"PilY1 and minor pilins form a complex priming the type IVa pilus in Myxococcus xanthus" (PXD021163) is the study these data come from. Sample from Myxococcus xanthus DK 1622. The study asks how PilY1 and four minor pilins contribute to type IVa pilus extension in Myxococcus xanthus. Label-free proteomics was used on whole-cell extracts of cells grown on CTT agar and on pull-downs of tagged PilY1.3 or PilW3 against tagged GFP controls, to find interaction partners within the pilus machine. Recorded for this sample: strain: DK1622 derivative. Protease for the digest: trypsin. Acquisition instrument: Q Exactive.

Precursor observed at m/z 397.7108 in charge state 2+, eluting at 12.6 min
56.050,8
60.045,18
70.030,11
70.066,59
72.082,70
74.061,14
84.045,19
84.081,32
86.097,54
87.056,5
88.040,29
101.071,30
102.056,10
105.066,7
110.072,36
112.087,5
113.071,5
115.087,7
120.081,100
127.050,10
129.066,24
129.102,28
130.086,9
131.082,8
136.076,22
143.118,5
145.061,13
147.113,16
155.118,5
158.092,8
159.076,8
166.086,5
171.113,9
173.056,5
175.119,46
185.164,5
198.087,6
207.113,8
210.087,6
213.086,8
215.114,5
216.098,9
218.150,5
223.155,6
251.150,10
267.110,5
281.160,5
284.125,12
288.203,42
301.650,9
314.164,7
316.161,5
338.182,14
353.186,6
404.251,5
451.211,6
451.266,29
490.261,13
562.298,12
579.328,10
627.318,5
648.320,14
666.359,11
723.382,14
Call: AGSQLYR
Estimated confidence: near certain
Other possibilities: n/a
Monoisotopic mass: 793.4083 Da; Mass error: -1.5 ppm; Matched intensity: 33%; Bonds covered: 6 of 6; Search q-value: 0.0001; Protein: Phosphomethylpyrimidine synthase (thiC, Q1D4L3); Residues: 618-624; Species: Myxococcus xanthus; Precursor neutral mass: 793.407 Da; Residues the ladder does not order: none
Peak identities: 175.119 [y1] | 338.182 [y2] | 451.266 [y3] | 579.328 [y4] | 666.359 [y5] | 723.382 [y6] | 129.066 [b2] | 216.098 [b3] | 158.092 [y1-NH3] | 562.298 [y4-NH3] | 353.186 [y6-H2O(2+)] | 198.087 [b3-H2O] | 101.071 [a2] | 60.045 [S immonium] | 84.045 [Q-NH3 immonium] | 86.097 [L/I immonium] | 112.087 [R-NH3 immonium] | 136.076 [Y immonium]